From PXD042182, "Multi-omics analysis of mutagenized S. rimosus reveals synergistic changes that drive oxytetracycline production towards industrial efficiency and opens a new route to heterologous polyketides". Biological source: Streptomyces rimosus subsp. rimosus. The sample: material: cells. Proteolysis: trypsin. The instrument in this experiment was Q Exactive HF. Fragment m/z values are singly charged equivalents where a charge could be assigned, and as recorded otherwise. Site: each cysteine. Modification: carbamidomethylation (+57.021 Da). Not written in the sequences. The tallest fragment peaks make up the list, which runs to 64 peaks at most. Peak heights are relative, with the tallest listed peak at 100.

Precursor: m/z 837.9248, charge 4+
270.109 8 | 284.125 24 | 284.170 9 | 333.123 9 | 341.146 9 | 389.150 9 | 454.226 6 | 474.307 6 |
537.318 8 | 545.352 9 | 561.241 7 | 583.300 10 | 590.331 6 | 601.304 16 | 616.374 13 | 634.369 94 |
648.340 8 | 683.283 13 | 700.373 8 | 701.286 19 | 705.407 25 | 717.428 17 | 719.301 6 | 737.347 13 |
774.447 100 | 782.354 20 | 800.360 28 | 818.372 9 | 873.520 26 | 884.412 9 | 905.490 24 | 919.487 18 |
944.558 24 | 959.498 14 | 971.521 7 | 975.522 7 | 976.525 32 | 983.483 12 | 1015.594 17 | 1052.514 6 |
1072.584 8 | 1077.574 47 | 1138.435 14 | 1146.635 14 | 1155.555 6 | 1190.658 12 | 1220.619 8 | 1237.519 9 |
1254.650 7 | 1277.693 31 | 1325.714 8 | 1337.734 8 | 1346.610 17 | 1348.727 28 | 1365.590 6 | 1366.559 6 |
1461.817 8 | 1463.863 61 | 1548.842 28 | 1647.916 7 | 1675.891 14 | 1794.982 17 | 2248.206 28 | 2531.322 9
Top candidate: TACLDGTVPDAPDGALFVSLASLTAEAAPGPVHK (very high)
Formula: C147H234N38O49S
Error: -0.2 ppm
Explained intensity: 49%
Bonds covered: 19 of 33
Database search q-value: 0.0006
Protein's organism: Streptomyces rimosus
Observed mass: 3347.670 Da
Order taken from the database: T1-C3, L4-D5, G6-T7, P9-A11, P12-L16, E26-A27, G30-V32, H33-K34
Labelled peaks:
y2+	284.170
y5+	537.318
y6+	634.369
y7+	705.407
y9+	905.490
y10+	976.525
y11+	1077.574
y12+	1190.658
y13+	1277.693
y14+	1348.727
y15+	1461.817
y16+	1548.842
y17+	1647.916
y18+	1794.982
y23+	2248.206
y26+	2531.322
b3+	333.123
b5+	561.241
b7+	719.301
b8+	818.372
y10-NH3+	959.498
b8-H2O+	800.360
internal PDG	270.109
internal PDA	284.125
internal APDG	341.146
internal CLD	389.150
internal PDGALF	601.304